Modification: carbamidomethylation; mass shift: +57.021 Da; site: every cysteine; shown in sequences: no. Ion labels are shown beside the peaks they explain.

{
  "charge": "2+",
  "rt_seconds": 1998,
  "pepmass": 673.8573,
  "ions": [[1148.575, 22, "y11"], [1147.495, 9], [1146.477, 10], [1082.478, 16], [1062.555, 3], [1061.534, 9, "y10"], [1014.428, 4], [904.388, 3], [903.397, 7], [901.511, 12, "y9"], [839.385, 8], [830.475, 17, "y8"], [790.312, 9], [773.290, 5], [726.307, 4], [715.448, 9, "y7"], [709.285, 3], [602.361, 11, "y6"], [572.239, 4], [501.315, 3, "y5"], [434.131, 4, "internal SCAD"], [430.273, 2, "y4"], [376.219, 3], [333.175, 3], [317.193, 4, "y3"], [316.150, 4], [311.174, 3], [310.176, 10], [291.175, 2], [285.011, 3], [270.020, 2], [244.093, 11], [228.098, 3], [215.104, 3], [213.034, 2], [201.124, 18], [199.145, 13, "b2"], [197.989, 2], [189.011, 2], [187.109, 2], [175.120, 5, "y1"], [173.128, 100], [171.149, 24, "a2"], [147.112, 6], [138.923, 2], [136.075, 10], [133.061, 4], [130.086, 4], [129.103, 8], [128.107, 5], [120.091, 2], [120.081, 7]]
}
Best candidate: VVSCADITAIAAR - 99%
Chemical formula: C56H99N17O19S | Calculated monoisotopic mass: 1345.7024 Da | Share of listed intensity explained: 31% | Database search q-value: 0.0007 | Neutral mass: 1345.700 Da | Residues whose order the peaks leave open: none

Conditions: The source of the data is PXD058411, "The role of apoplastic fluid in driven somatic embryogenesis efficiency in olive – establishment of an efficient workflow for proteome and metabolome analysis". Sample organism: Olea europaea subsp. europaea. Conditioned medium centrifuged, filtered (0.45/0.22 µm), lyophilized, TCA/acetone precipitated (or loaded directly), S-Trap trypsin digestion, C18 StageTip cleanup; nanoLC on 50 cm C18, 90 min gradient, Orbitrap Exploris 240 positive DDA top20 HCD. Digestion enzyme: trypsin. What were the spectra measured on? Orbitrap Exploris 240.